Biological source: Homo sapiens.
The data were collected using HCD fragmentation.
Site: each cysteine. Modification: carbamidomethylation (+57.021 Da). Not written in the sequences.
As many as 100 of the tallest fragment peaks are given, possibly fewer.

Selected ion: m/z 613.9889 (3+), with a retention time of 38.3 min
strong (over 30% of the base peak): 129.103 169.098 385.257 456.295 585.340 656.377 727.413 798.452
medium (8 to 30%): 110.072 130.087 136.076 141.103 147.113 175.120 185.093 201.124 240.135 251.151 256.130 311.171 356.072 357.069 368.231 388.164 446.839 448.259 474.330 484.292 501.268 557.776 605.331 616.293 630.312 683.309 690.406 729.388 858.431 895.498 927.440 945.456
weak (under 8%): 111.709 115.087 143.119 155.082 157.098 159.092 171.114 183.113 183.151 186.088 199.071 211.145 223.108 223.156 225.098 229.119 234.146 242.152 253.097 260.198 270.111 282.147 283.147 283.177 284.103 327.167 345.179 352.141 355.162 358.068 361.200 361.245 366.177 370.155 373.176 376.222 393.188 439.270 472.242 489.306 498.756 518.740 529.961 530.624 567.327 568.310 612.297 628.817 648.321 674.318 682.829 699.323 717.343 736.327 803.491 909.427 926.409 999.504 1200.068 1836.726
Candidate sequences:
- DLKDSGLESPAAAEAPLR [0.99]
Theoretical neutral mass: 1838.9374 Da
Precursor mass error: +4.1 ppm
Backbone bonds with an ion: 13 of 17
From protein: Ubiquitin carboxyl-terminal hydrolase MINDY-2 (MINDY2, Q8NBR6)
Location: 86-103
Precursor neutral mass: 1838.945 Da
Fragment annotation: 141.103 [internal-PA-CO]; 143.119 [internal-GL-CO]; 157.098 [internal-SP-CO]; 169.098 [internal-PA]; 171.114 [internal-GL]; 175.120 [y1]; 183.151 [internal-PL-CO]; 185.093 [internal-SP]; 201.124 [a2]; 211.145 [internal-PL]; 229.119 [b2]; 240.135 [internal-PAA]; 256.130 [internal-SPA]; 311.171 [internal-PAAA]; 327.167 [internal-SPAA]; 368.231 [y3-NH3]; 373.176 [internal-DSGL]; 385.257 [y3]; 439.270 [y4-NH3]; 448.259 [y9++]; 456.295 [y4]; 472.242 [b4]; 567.327 [y5-H2O]; 568.310 [y5-NH3]; 585.340 [y5]; 616.293 [b6]; 656.377 [y6]; 727.413 [y7]; 729.388 [b7]; 798.452 [y8]; 858.431 [b8]; 895.498 [y9]; 927.440 [b9-H2O]; 945.456 [b9]